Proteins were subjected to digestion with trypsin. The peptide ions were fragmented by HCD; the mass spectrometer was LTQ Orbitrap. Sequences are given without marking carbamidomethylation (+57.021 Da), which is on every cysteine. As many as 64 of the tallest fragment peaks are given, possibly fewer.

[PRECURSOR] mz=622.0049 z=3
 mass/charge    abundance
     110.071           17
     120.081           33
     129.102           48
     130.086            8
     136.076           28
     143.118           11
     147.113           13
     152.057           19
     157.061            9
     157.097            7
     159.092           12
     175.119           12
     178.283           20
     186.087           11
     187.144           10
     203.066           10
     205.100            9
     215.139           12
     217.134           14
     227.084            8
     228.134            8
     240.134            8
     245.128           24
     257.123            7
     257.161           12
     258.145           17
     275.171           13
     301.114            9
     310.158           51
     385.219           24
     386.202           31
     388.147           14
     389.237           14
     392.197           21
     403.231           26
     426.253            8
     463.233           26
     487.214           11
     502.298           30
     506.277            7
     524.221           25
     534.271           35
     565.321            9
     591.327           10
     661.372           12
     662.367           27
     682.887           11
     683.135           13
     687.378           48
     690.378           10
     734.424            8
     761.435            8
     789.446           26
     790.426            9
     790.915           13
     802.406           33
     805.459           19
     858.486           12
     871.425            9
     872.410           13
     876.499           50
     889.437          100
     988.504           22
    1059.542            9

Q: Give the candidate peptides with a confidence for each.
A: ITKPFFAAVSDGQVQQK
Match confidence: confident

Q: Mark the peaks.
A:
| m/z | ion |
|---|---|
| 120.08 | F immonium |
| 129.10 | y1-H2O |
| 130.09 | y1-NH3 |
| 147.11 | y1 |
| 186.09 | internal GQ |
| 187.14 | a2 |
| 203.07 | internal SD |
| 215.14 | b2 |
| 217.13 | internal PF-CO |
| 228.13 | internal QV |
| 245.13 | internal PF |
| 257.12 | internal QQ |
| 257.16 | y2-H2O |
| 258.15 | y2-NH3 |
| 275.17 | y2 |
| 301.11 | internal DGQ |
| 385.22 | y3-H2O |
| 386.20 | y3-NH3 |
| 388.15 | internal SDGQ |
| 392.20 | internal PFF |
| 403.23 | y3 |
| 463.23 | internal PFFA |
| 502.30 | y4 |
| 534.27 | internal PFFAA |
| 687.38 | y6 |
| 734.42 | b6 |
| 802.41 | y7 |
| 805.46 | b7 |
| 858.49 | b8-H2O |
| 871.43 | y8-H2O |
| 872.41 | y8-NH3 |
| 876.50 | b8 |
| 889.44 | y8 |
| 988.50 | y9 |
| 1059.54 | y10 |